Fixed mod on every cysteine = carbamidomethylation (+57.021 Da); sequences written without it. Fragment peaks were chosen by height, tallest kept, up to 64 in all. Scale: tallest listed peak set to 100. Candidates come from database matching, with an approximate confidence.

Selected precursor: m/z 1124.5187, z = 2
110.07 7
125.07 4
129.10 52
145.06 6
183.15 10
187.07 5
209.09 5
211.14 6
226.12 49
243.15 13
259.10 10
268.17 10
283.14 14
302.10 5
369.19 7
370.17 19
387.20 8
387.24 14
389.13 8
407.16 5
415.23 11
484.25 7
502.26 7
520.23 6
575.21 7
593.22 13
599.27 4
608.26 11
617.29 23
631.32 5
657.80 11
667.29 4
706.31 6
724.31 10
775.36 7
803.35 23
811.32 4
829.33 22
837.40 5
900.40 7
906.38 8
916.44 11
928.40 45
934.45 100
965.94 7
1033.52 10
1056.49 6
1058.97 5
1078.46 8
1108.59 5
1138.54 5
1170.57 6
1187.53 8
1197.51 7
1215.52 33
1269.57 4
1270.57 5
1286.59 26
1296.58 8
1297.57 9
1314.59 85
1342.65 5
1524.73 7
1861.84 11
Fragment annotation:
520.23: y5
667.29: y6
724.31: y7
837.40: y8
934.45: y9
1033.52: y10
1170.57: y11
1861.84: y17
145.06: b2
259.10: b3
387.20: b4
484.25: b5
631.32: b6
906.38: b8
1078.46: b10
1215.52: b11
608.26: b11 2+
1314.59: b12
657.80: b12 2+
1524.73: b14
965.94: b18 2+
1058.97: b20 2+
706.31: y7-H2O
916.44: y9-H2O
369.19: b4-H2O
370.17: b4-NH3
1197.51: b11-H2O
1296.58: b12-H2O
1297.57: b12-NH3
1187.53: a11
1286.59: a12
183.15: PI-CO internal
187.07: DA internal
211.14: PI internal
243.15: NK internal
268.17: PIG internal
302.10: DGE internal
389.13: SDGE internal
407.16: GFSD internal
415.23: PIGF internal
502.26: PIGFS internal
617.29: PIGFSD internal
110.07: immonium H
Possible sequences:
- SGNKPFCDATHVPIGFSDGEL - 0.99
Elemental formula: C98H146N26O33S
Monoisotopic mass: 2247.0266 Da
Mass error: -1.7 ppm
Backbone bonds with an ion: 15 of 20
Observed mass: 2247.023 Da
Residues whose order the peaks leave open: S1-G2, C7-D8, A9-T10, S17-D18, G19-E20

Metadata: The sample was digested using trypsin. Acquisition: HCD on Orbitrap Exploris 480.